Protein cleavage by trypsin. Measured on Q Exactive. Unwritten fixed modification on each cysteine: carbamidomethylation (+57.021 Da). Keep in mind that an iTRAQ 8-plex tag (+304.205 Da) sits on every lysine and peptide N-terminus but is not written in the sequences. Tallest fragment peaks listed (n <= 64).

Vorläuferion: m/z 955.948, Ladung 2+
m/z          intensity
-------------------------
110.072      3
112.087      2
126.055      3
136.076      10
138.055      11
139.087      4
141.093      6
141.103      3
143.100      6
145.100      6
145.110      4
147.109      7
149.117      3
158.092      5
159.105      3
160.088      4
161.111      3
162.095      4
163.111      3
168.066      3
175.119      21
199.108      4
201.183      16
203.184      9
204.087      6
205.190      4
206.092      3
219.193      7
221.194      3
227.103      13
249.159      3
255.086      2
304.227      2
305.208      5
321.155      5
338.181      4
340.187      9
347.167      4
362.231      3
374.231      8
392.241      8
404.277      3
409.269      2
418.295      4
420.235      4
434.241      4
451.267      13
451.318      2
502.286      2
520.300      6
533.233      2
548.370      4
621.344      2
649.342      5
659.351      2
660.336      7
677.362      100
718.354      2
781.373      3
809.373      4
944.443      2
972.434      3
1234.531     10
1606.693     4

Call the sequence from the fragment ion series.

The precursor's neutral mass is 1909.881 Da, given m/z 955.948 and charge 2+.

y ions read from the C-terminal end; the starting point is water plus a proton (19.018):
y1 175.119: +156.101 = R
y2 338.181: +163.062 = Y
y3 451.267: +113.086 = L/I
y5 677.362: +226.095 = possibly E + P
What is left from the last y ion to MH+: 1233.53 = a stretch of undetermined residues

In the b series, reading runs from the N-terminus and begins at a proton (1.007):
b1 392.241: +391.234 = S with the terminal +304.21
b2 520.300: +128.059 = Q
b3 649.342: +129.042 = E
b4 809.373: +160.031 = C(+57.02)
b5 972.434: +163.061 = Y
b7 1234.531: +262.097 = possibly D + F, or M + M

From these steps alone: SQECY[262.097 Da][226.095 Da]LYR. L stands for leucine or isoleucine, which have the same mass.

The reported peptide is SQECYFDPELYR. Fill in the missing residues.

262.097: FD, 262.095 by calculation
226.095: PE, 226.095 by calculation
Total: 1909.882 Da calculated, 1909.881 Da from the precursor.

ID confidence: 99%
Identified fragments: 175.12 y1+, 338.18 y2+, 451.27 y3+, 677.36 y5+, 392.24 b1+, 520.30 b2+, 649.34 b3+, 809.37 b4+, 972.43 b5+, 1234.53 b7+, 158.09 y1-NH3+, 321.16 y2-NH3+, 434.24 y3-NH3+, 659.35 y5-H2O+, 660.34 y5-NH3+, 502.29 b2-H2O+, 621.34 a3+, 781.37 a4+, 944.44 a5+, 199.11 internal PE-CO, 227.10 internal PE, 340.19 internal PEL, 112.09 immonium R-NH3, 136.08 immonium Y